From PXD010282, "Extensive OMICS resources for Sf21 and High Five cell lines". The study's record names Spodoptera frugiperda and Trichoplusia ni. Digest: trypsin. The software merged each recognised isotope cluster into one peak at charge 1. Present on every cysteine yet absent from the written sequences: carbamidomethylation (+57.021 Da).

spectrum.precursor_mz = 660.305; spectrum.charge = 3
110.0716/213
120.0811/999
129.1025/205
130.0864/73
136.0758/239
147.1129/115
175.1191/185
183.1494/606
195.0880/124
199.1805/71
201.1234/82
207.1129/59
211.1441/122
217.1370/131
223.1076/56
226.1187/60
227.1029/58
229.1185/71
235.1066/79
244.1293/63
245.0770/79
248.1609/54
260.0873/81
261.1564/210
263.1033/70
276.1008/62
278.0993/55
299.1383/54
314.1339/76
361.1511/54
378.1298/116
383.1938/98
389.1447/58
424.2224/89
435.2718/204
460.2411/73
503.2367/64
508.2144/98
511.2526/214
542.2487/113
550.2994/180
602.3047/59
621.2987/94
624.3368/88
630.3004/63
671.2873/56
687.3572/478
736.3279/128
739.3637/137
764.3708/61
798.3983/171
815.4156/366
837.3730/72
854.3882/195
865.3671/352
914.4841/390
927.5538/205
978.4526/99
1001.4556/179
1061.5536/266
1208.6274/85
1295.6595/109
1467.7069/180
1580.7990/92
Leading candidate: GHPSEIDEIFDDISYNK [99%]
Molecular formula: C87H127N21O32; Matched intensity: 45%; Bond coverage: 13 of 16
Peak annotations: 147.1129 -> y1 +K | 261.1564 -> y2 +N | 424.2224 -> y3 +Y | 511.2526 -> y4 +S | 624.3368 -> y5 +I | 739.3637 -> y6 +D | 854.3882 -> y7 +D | 1001.4556 -> y8 +F | 195.0880 -> b2 +GH | 508.2144 -> b5 +PSE | 621.2987 -> b6 +I | 736.3279 -> b7 +D | 865.3671 -> b8 +E | 978.4526 -> b9 +I | 129.1025 -> y1-H2O | 130.0864 -> y1-NH3 | 244.1293 -> y2-NH3 | 837.3730 -> y7-NH3 | 314.1339 -> int(PSE) | 378.1298 -> int(FDD) | 542.2487 -> int(PSEID) | 671.2873 -> int(PSEIDE) | 110.0716 -> H immonium | 120.0811 -> F immonium | 136.0758 -> Y immonium